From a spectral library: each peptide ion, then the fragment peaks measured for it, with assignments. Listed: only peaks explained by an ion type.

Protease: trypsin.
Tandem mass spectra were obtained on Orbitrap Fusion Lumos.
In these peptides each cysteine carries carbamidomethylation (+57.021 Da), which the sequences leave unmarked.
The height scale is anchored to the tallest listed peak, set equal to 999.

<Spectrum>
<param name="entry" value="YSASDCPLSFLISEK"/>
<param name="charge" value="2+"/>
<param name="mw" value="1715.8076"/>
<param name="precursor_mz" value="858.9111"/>
<mass_to_charge>129.102 131.081 133.042 136.075 147.112 159.076 223.107 233.092 251.103 256.092 258.146 274.102 276.065 298.175 304.129 348.191 363.097 363.187 371.174 445.242 476.270 558.327 589.351 597.316 671.410 736.428 823.455 1033.591 1193.629 1308.645 1395.677</mass_to_charge>
<ab>90 62 75 533 124 136 352 586 300 85 75 63 59 70 253 108 88 534 103 129 295 244 193 81 77 162 367 999 156 169 179</ab>
<ion>"y1-H2O" "SA-CO internal" "C(cam) immonium" "Y immonium" "y1" "SA internal" "a2" "b2-H2O" "b2" "ASD-H2O internal" "y2-H2O" "ASD internal" "DC internal" "PLS internal" "b3-H2O" "LSF internal" "SDC internal" "y3" "CPL internal" "PLSF internal" "y4" "PLSFL internal" "y5" "y10 2+" "PLSFLI internal" "y6" "y7" "y9" "y10" "y11" "y12"</ion>
</Spectrum>
How sure: high

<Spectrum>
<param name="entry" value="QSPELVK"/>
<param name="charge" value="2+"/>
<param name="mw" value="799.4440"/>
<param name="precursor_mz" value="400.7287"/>
<mass_to_charge>101.071 129.102 130.086 147.113 188.103 198.087 199.071 199.107 216.097 227.102 228.170 243.133 246.181 284.178 296.124 314.133 340.186 359.264 424.182 425.170 427.218 439.253 470.295 488.306 537.264 585.360 636.329</mass_to_charge>
<ab>65 285 324 504 108 209 105 102 42 425 45 41 225 58 52 39 550 230 265 108 34 137 75 221 324 999 61</ab>
<ion>"a1" "y1-H2O" "y1-NH3" "y1" "a2" "b2-H2O" "b2-NH3" "PE-CO internal" "b2" "PE internal" "y2-H2O" "EL internal" "y2" "y5-H2O 2+" "b3-NH3" "SPE internal" "PEL internal" "y3" "b4-H2O" "b4-NH3" "SPEL internal" "PELV internal" "y4-H2O" "y4" "b5-H2O" "y5" "b6-H2O"</ion>
</Spectrum>
How sure: high

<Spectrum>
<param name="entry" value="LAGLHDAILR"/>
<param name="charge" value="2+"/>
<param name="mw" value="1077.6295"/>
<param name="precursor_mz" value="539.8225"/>
<mass_to_charge>110.071 157.133 175.119 185.128 242.149 251.150 253.092 271.176 288.201 308.170 401.287 464.297 472.324 492.292 530.820 587.350 607.317 678.354 724.408 791.433 837.493 894.514 965.549 1078.637</mass_to_charge>
<ab>91 103 104 107 178 23 42 17 27 18 26 34 171 18 34 356 27 28 999 30 118 662 623 567</ab>
<ion>"H immonium" "a2" "y1" "b2" "b3" "LH internal" "HD internal" "y2-NH3" "y2" "GLH internal" "y3" "a5" "y4" "b5" "prec-H2O 2+" "y5" "b6" "b7" "y6" "b8" "y7" "y8" "y9" "prec"</ion>
</Spectrum>
How sure: high